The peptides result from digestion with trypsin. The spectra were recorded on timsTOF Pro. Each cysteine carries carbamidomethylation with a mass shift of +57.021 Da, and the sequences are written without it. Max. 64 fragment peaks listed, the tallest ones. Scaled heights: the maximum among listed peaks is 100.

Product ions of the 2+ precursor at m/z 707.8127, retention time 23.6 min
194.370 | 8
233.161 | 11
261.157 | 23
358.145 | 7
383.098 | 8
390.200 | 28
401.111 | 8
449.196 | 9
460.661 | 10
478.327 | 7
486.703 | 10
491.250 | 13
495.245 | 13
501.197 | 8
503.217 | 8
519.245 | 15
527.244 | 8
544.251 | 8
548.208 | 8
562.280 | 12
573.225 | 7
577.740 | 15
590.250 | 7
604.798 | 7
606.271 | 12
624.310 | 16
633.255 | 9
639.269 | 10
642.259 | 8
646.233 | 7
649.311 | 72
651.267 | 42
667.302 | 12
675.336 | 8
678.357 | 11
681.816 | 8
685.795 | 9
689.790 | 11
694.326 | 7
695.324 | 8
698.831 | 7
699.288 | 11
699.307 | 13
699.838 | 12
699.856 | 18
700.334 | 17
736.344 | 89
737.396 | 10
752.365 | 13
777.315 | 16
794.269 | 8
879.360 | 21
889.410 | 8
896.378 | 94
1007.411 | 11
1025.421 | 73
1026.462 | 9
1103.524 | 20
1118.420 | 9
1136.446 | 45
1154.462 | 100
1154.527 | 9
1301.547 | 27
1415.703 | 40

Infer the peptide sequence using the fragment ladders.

The uncharged mass of the precursor at m/z 707.8127 (2+) is 1413.611 Da.

y ladder as read from the C-terminus, with water plus a proton (19.018) as the base:
y 491.250: +472.232 = a stretch that the mass alone does not identify
y 562.280: +71.030 = A
y 649.311: +87.031 = S
y 736.344: +87.033 = S
y 896.378: +160.034 = C(+57.02)
y 1154.462: +258.084 = a mass that would fit E + E
y 1301.547: +147.085 = F
From the last y ion up to MH+: 113.07 = L/I

b ions read from the N-terminal end; the starting point is a proton (1.007):
b2 261.157: +260.150 = a gap consistent with F + L/I
b3 390.200: +129.043 = E
b4 519.245: +129.045 = E
b 1025.421: +506.176 = a stretch that the mass alone does not identify
MH+ minus water minus the last b ion: 371.19 = a stretch that the mass alone does not identify

Across the two ladders, b 1025.421 to the complement of y 491.250: 101.05 = T

These steps get as far as LFEECSSAT(371.19 Da), leaving the gaps open. L = Leu or Ile.

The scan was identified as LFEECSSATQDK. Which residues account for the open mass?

QDK accounts for the 371.19 gap (calc. 371.180).
The whole peptide comes to 1413.608 Da, against 1413.611 measured.

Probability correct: 0.99
Assigned peaks: a2+ 233.161; b2+ 261.157; b3+ 390.200; y4+ 491.250; b4+ 519.245; y5+ 562.280; y10++ 577.740; y11-H2O++ 642.259; y6+ 649.311; y11++ 651.267; precursor-NH3++ 699.307; y7+ 736.344; y8-NH3+ 879.360; y8+ 896.378; b9-H2O+ 1007.411; b9+ 1025.421; b10-NH3+ 1136.446; y10+ 1154.462; y11+ 1301.547